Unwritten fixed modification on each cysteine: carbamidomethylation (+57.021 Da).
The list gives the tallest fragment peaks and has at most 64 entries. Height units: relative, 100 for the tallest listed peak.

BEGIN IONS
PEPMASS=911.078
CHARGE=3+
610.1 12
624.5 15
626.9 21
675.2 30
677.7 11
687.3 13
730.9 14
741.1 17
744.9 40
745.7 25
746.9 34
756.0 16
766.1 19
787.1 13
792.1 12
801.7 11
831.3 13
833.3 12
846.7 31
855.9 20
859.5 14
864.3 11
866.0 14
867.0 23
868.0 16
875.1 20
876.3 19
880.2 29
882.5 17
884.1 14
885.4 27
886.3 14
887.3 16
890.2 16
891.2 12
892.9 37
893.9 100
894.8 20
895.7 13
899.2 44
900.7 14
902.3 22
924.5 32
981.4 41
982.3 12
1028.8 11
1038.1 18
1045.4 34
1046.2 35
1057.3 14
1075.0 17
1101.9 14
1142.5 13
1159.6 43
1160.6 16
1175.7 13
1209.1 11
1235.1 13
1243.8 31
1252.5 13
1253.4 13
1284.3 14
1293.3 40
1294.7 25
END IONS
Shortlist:
#1 GAVSVDIGANPSSEGADEDEGVDDQAVK [probable, 90%]
Mods: none; Molecular formula: C110H175N31O50; Monoisotopic mass: 2730.2104 Da; Share of listed intensity explained: 22%; Cleavages seen: 10 of 27; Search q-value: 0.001; Measured neutral mass: 2730.212 Da; Residues whose order the peaks leave open: G1-V3, G8-N10, P11-E20, G21-V22, D23-A26
Annotated peaks:
675.2	y6
831.3	y8
924.5	y18²⁺
981.4	y19²⁺ or b11
1045.4	y21²⁺
1101.9	y22²⁺
1159.6	y23²⁺
1209.1	y24²⁺
1243.8	b26²⁺
1252.5	y25²⁺
1293.3	b27²⁺

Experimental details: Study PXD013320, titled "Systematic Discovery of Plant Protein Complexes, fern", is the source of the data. The specimen is from Ceratopteris richardii. Proteins were subjected to digestion with trypsin. Instrument used: Orbitrap Fusion. Fragment m/z values are accurate only to about 0.5.